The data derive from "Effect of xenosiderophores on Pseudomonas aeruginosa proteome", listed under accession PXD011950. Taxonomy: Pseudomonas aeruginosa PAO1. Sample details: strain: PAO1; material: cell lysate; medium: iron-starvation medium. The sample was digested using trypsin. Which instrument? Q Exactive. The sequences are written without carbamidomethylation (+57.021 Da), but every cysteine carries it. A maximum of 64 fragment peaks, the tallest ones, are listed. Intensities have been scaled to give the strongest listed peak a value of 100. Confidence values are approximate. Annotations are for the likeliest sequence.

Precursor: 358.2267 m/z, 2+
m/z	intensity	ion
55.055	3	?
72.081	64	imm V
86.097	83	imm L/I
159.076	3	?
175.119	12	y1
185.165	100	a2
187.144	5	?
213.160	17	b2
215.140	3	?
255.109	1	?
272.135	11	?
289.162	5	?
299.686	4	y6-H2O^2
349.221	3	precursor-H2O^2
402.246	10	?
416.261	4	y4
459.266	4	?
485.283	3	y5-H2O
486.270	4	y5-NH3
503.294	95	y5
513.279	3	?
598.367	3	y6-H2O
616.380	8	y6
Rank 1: VLSGLAR
ID confidence: more likely than not, 80%
Measured neutral mass: 714.439 Da